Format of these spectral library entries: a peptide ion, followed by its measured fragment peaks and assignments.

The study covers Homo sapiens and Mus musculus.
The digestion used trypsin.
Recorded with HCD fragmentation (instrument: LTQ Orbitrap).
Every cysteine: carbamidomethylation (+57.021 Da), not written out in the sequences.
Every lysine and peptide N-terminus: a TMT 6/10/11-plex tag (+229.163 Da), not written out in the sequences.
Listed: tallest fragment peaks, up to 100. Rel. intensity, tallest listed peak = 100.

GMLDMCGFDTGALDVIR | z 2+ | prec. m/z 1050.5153
110.071 = 77, 120.081 = 9 [imm. F], 156.113 = 4, 158.092 = 7 [y1-NH3], 173.149 = 8, 175.119 = 53 [y1], 178.349 = 32, 185.165 = 6, 186.153 = 9, 188.159 = 8
223.155 = 15, 229.118 = 5 [int(LD)], 230.113 = 6 [int(TGA)], 230.170 = 94 [intact tag], 244.093 = 4, 245.076 = 8, 247.074 = 5 [int(DM)], 251.150 = 11, 256.144 = 4, 259.196 = 9 [a1]
269.106 = 9, 271.176 = 12 [y2-NH3], 284.139 = 4, 287.191 = 34 [b1], 288.203 = 9 [y2], 290.160 = 5, 300.155 = 5 [int(ALD)], 316.218 = 14, 344.213 = 52, 345.140 = 4 [int(DTGA)]
357.176 = 7 [int(GALD)], 359.119 = 4, 365.128 = 4 [int(CGF)], 370.245 = 4 [y3-NH3], 371.171 = 5, 376.276 = 21, 382.190 = 5, 387.271 = 70 [y3], 390.237 = 29 [a2], 418.232 = 44 [b2]
440.213 = 5, 441.266 = 9, 452.216 = 7, 458.224 = 7, 473.328 = 73, 480.154 = 7 [int(CGFD)], 485.271 = 6 [y4-NH3], 490.253 = 8, 502.298 = 8 [y4], 503.321 = 11 [a3]
531.316 = 18 [b3], 574.358 = 5, 587.371 = 12, 599.350 = 8, 603.337 = 6, 627.345 = 20, 646.343 = 100 [b4], 696.366 = 5, 702.406 = 4, 714.376 = 20
716.414 = 6, 743.440 = 11 [y7], 749.391 = 5 [a5], 777.383 = 24 [b5], 800.461 = 8, 829.497 = 7, 831.448 = 6, 844.487 = 77 [y8], 845.417 = 9, 890.227 = 6
890.476 = 7, 909.419 = 13 [a6], 937.414 = 21 [b6], 959.514 = 6 [y9], 960.443 = 21, 961.446 = 23, 994.434 = 26 [b7], 1089.486 = 15, 1106.583 = 4 [y10], 1113.508 = 9 [a8]
1141.502 = 9 [b8], 1163.603 = 12 [y11], 1176.539 = 5, 1203.529 = 26, 1204.531 = 34, 1256.528 = 27 [b9], 1289.621 = 6, 1316.611 = 10, 1317.615 = 17, 1323.633 = 10 [y12]
1357.575 = 5 [b10], 1414.596 = 7 [b11], 1448.654 = 10, 1454.674 = 30 [y13], 1485.634 = 6 [b12], 1569.700 = 9 [y14], 1682.782 = 6 [y15], 1713.744 = 7 [b14], 1942.880 = 8, 1944.890 = 5
Posterior probability: 90%

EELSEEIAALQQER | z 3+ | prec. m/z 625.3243
110.071 = 5, 115.086 = 3, 120.081 = 35, 136.075 = 4, 157.133 = 7 [int(IA-CO)], 158.092 = 6 [y1-NH3], 159.091 = 7, 171.076 = 5, 173.149 = 3, 175.119 = 26 [y1]
178.345 = 4, 178.351 = 10, 185.128 = 5 [int(IA)], 197.128 = 4, 199.071 = 9 [int(SE-H2O)], 215.139 = 4, 217.081 = 6 [int(SE)], 226.118 = 3, 230.170 = 31 [intact tag], 240.097 = 6 [int(QE-H2O)]
241.081 = 8 [int(EE-H2O)], 242.149 = 6 [int(LQ)], 248.180 = 4, 256.092 = 4, 256.165 = 4 [int(IAA)], 257.124 = 4 [int(QQ)], 258.108 = 4 [int(QE)], 259.092 = 7 [int(EE)], 269.124 = 3, 271.637 = 3 [y4-H2O²⁺]
279.133 = 18, 287.134 = 3 [y2-NH3], 288.203 = 8, 304.161 = 6 [y2], 315.259 = 3, 328.114 = 3, 335.684 = 3, 343.254 = 4, 345.197 = 4, 359.213 = 9 [b1]
376.276 = 22, 397.183 = 4, 400.205 = 3, 415.193 = 5 [y3-NH3], 432.219 = 13 [y3], 454.626 = 3, 460.260 = 5 [a2], 463.308 = 21, 473.256 = 14, 473.329 = 4
473.729 = 3, 488.255 = 28 [b2], 508.238 = 4, 525.240 = 3, 540.332 = 3, 541.318 = 5, 542.267 = 6 [y4-H2O], 543.251 = 7 [y4-NH3], 544.293 = 28, 546.381 = 3
560.277 = 28 [y4], 564.355 = 34, 573.343 = 6 [a3], 601.338 = 31 [b3], 660.374 = 3 [a4], 663.365 = 4, 670.360 = 18 [b4-H2O], 673.361 = 31 [y5], 677.439 = 13, 681.435 = 6
688.370 = 29 [b4], 691.360 = 16, 705.804 = 7, 735.322 = 22, 740.315 = 3, 744.398 = 43 [y6], 748.381 = 8, 749.319 = 6, 784.856 = 6, 789.417 = 10 [a5]
798.412 = 6 [y7-NH3], 799.405 = 10 [b5-H2O], 815.435 = 49 [y7], 817.413 = 59 [b5], 824.506 = 3, 837.387 = 3, 863.409 = 19, 871.478 = 3, 874.514 = 4, 918.460 = 17 [a6]
928.443 = 4 [b6-H2O], 928.518 = 9 [y8], 946.454 = 100 [b6], 964.457 = 4, 1033.476 = 16, 1051.487 = 8, 1057.562 = 3 [y9], 1058.562 = 3 [y9 isotope], 1059.539 = 6 [b7], 1130.576 = 4 [b8]
Posterior probability: 99%

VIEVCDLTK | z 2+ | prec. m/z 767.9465
110.071 = 8, 120.080 = 3, 133.043 = 3 [imm. C(cam)], 136.075 = 4, 155.081 = 2, 158.092 = 2, 159.076 = 3, 171.076 = 2, 173.149 = 5, 175.107 = 8
175.118 = 7, 175.156 = 3, 176.159 = 6, 176.165 = 2, 178.350 = 40, 183.112 = 2, 186.152 = 5, 188.159 = 9, 188.165 = 2, 199.107 = 3
201.086 = 2, 201.122 = 3, 212.102 = 2, 213.086 = 4, 215.066 = 7, 215.139 = 2 [int(LT)], 226.118 = 2, 227.102 = 3, 230.170 = 100 [intact tag], 243.133 = 5 [int(IE)]
248.180 = 9, 255.145 = 3, 272.171 = 2, 274.175 = 4, 276.064 = 4 [int(CD)], 301.243 = 25 [a1], 313.243 = 2, 327.082 = 3, 328.254 = 2, 329.238 = 36 [b1]
331.217 = 2, 343.253 = 4, 344.108 = 3, 356.144 = 3, 359.213 = 5, 375.133 = 5 [int(VCD)], 376.276 = 35 [y1], 389.148 = 2 [int(EVC)], 414.328 = 4 [a2], 442.322 = 19 [b2]
456.337 = 2, 477.323 = 15 [y2], 489.358 = 2, 503.317 = 2, 539.337 = 4, 543.370 = 7 [a3], 570.379 = 3, 571.364 = 40 [b3], 590.406 = 20 [y3], 601.386 = 10
627.401 = 2, 642.439 = 3 [a4], 644.847 = 3, 652.420 = 2 [b4-H2O], 670.431 = 11 [b4], 705.433 = 7 [y4], 733.339 = 7, 735.928 = 11, 802.466 = 3 [a5], 830.464 = 5 [b5]
833.406 = 2, 839.481 = 7, 840.483 = 7, 865.464 = 13 [y5], 873.504 = 2, 939.551 = 2, 945.489 = 27 [b6], 947.433 = 11, 948.434 = 15, 964.531 = 10 [y6]
1058.571 = 8 [b7], 1061.517 = 2, 1067.589 = 2, 1068.599 = 3, 1075.565 = 3 [y7-H2O], 1078.593 = 3, 1093.573 = 8 [y7], 1159.621 = 3 [b8], 1177.634 = 2, 1206.657 = 14 [y8]
1213.663 = 2, 1241.682 = 3, 1305.715 = 3, 1311.716 = 2, 1312.722 = 7, 1359.742 = 2, 1376.764 = 8, 1377.759 = 9, 1379.767 = 5, 1380.765 = 5
Posterior probability: 99%

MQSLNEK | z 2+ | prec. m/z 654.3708
110.071 = 9, 120.081 = 2, 136.075 = 2, 145.061 = 1, 155.081 = 1, 156.123 = 2, 158.092 = 3, 173.149 = 7, 175.118 = 10, 175.156 = 2
176.159 = 2, 178.346 = 7, 178.353 = 3, 186.153 = 7, 188.159 = 5, 198.076 = 2, 216.097 = 2, 222.157 = 1, 229.166 = 2, 230.170 = 100 [intact tag]
241.081 = 4, 244.093 = 2, 248.180 = 6, 258.144 = 8, 259.092 = 3, 273.212 = 2, 286.139 = 2, 313.243 = 2, 330.129 = 2, 330.270 = 2
331.218 = 1, 331.254 = 1, 333.215 = 14 [a1], 344.249 = 2, 359.213 = 2, 361.210 = 21 [b1], 376.275 = 30 [y1], 378.237 = 2, 394.673 = 2, 408.278 = 3
422.275 = 2, 461.273 = 6 [a2], 472.307 = 3, 473.328 = 1, 486.304 = 2, 487.307 = 2 [y2-H2O], 489.269 = 18 [b2], 489.359 = 2, 490.318 = 2, 505.317 = 9 [y2]
536.828 = 3, 547.339 = 1, 548.305 = 7 [a3], 550.826 = 3, 554.273 = 2, 558.290 = 2 [b3-H2O], 576.300 = 18 [b3], 582.363 = 3, 587.426 = 1, 602.333 = 2 [y3-NH3]
610.301 = 1, 619.360 = 14 [y3], 622.376 = 1, 633.412 = 5, 636.318 = 2, 645.366 = 2 [parent-H2O²⁺], 645.860 = 4 [parent-NH3²⁺], 661.389 = 6 [a4], 664.881 = 3, 671.375 = 2 [b4-H2O]
679.273 = 2, 689.384 = 10 [b4], 693.394 = 2, 731.378 = 2, 732.443 = 7 [y4], 748.439 = 2, 775.433 = 3 [a5], 781.429 = 2, 803.426 = 12 [b5], 804.415 = 2
819.475 = 13 [y5], 903.525 = 1, 904.475 = 4 [a6], 918.486 = 2, 929.524 = 2 [y6-H2O], 930.508 = 6 [y6-NH3], 932.469 = 9 [b6], 933.458 = 2, 947.534 = 9 [y6], 950.481 = 6
1000.360 = 2, 1078.573 = 9, 1132.593 = 2, 1133.590 = 3, 1134.592 = 3, 1135.597 = 7, 1149.612 = 7, 1150.610 = 9, 1151.612 = 21, 1152.620 = 29
Posterior probability: 99%

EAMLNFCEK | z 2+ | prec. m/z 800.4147
110.071 = 2, 120.081 = 3 [imm. F], 133.043 = 1 [imm. C(cam)], 155.126 = 2, 156.123 = 2, 173.149 = 11, 175.118 = 3, 175.156 = 2, 178.348 = 17, 186.152 = 12
188.159 = 2, 203.084 = 3 [int(AM)], 221.160 = 1, 228.134 = 2 [int(LN)], 229.166 = 3, 230.170 = 100 [intact tag], 234.123 = 2 [int(NF-CO)], 248.180 = 4, 262.118 = 2 [int(NF)], 288.203 = 2
290.079 = 2 [int(CE)], 308.106 = 2 [int(FC)], 313.244 = 1, 331.217 = 26 [a1], 332.191 = 2, 333.187 = 2, 343.149 = 2, 343.254 = 1, 344.213 = 2, 359.175 = 2 [int(MLN)]
359.212 = 55 [b1], 375.203 = 2 [int(LNF)], 376.275 = 28 [y1], 402.254 = 16 [a2], 422.148 = 2 [int(NFC)], 430.249 = 59 [b2], 443.281 = 3, 456.233 = 2, 485.289 = 2, 487.307 = 2 [y2-H2O]
505.318 = 13 [y2], 510.232 = 3, 533.295 = 19 [a3], 561.289 = 59 [b3], 574.321 = 4, 589.695 = 2, 646.378 = 9 [a4], 648.321 = 2 [y3-NH3], 657.299 = 3, 665.347 = 24 [y3]
674.373 = 28 [b4], 687.403 = 3, 688.176 = 2, 691.399 = 3, 734.083 = 2, 739.643 = 3, 739.896 = 2, 743.393 = 4, 760.422 = 6 [a5], 771.340 = 2
788.415 = 31 [b5], 789.402 = 2, 791.903 = 5 [parent-NH3²⁺], 812.415 = 15 [y4], 822.396 = 1, 884.424 = 3, 892.402 = 1, 907.489 = 7 [a6], 909.431 = 4 [y5-NH3], 926.457 = 17 [y5]
935.483 = 10 [b6], 937.425 = 3, 939.856 = 3, 940.060 = 2, 940.255 = 3, 985.523 = 4, 985.852 = 4, 986.189 = 4, 1004.509 = 2, 1011.457 = 3
1011.790 = 4, 1012.125 = 3, 1039.541 = 13 [y6], 1050.501 = 2, 1067.520 = 6 [a7], 1078.490 = 1 [b7-NH3], 1095.516 = 5 [b7], 1133.544 = 2, 1170.583 = 6 [y7], 1196.563 = 2 [a8]
1224.560 = 4 [b8], 1241.613 = 7 [y8], 1242.572 = 2, 1370.658 = 5, 1399.694 = 2, 1426.684 = 2, 1427.681 = 5, 1441.701 = 2, 1443.699 = 4, 1444.707 = 18
Posterior probability: 99%